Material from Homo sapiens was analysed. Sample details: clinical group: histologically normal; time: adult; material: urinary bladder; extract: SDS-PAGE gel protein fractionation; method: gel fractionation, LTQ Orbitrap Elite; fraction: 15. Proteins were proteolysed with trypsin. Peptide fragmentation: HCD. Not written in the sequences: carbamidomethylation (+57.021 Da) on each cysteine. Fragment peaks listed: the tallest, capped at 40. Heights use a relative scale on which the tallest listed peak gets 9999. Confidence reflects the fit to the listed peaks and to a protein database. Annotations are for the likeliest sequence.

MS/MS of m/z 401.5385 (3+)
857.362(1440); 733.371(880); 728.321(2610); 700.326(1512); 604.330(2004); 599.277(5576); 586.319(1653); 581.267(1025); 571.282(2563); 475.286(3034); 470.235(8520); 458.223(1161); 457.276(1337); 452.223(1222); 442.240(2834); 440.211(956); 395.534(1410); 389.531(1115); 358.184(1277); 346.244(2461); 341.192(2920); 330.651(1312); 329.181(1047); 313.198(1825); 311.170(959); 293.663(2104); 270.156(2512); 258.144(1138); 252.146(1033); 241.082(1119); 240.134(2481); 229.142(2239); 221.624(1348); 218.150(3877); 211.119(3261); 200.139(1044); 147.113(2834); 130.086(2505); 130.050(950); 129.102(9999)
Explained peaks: 147.113 y1 | 218.150 y2 | 346.244 y3 | 475.286 y4 | 604.330 y5 | 733.371 y6 | 270.156 b2 | 341.192 b3 | 470.235 b4 | 599.277 b5 | 728.321 b6 | 857.362 b7 | 129.102 y1-H2O | 130.086 y1-NH3 | 200.139 y2-H2O | 457.276 y4-H2O | 229.142 y4-H2O++ | 586.319 y5-H2O | 293.663 y5-H2O++ | 358.184 y6-H2O++ | 458.223 y8-H2O++ | 252.146 b2-H2O | 452.223 b4-H2O | 581.267 b5-H2O | 313.198 a3 | 442.240 a4 | 571.282 a5 | 700.326 a6 | 395.534 parent-H2O+++ | 240.134 internal-EK-H2O | 258.144 internal-EK | 311.170 internal-EKA-H2O | 329.181 internal-EKA
ID: [Acetyl]-ARAEEEEKAK (99%)
Modifications: acetylation on the N-terminus | Formula: C49H83N15O20 | Precursor error: -0.2 ppm | Explained intensity: 89% | Bond coverage: 8 of 9 | Protein: Caldesmon (CALD1, Q05682) | Location: 373-382 | Species: Homo sapiens | Residues whose order the peaks leave open: A1-R2